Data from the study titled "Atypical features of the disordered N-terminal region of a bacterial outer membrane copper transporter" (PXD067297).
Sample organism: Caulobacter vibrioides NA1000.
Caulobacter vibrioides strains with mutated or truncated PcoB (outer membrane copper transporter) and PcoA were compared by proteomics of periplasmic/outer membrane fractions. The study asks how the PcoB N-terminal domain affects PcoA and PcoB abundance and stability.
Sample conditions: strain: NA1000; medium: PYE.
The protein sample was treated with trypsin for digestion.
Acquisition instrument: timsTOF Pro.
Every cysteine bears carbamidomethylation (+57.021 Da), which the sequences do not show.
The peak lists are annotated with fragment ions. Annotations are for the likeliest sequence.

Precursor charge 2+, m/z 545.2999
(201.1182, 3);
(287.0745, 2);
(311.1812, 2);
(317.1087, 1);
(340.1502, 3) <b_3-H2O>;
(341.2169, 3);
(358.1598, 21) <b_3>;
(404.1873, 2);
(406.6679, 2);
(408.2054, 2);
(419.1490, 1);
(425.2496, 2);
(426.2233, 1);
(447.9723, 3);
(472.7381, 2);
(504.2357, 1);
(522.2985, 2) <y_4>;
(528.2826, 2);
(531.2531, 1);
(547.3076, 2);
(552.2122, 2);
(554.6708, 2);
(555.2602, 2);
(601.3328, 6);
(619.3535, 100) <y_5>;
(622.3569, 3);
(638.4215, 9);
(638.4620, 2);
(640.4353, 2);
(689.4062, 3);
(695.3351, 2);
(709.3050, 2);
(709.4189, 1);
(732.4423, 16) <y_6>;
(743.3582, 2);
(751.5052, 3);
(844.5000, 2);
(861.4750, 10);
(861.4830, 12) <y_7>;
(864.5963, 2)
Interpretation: DLEIPSFLR
Chance of being right: 99%
Modified residues: none | Theoretical neutral mass: 1088.5866 Da | Matched intensity: 64% | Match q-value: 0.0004 | Protein: Cell division protein FtsZ (ftsZ, B8H080) | Taxon: Caulobacter vibrioides | Order not fixed by the main ion series: D1-L2, S6-R9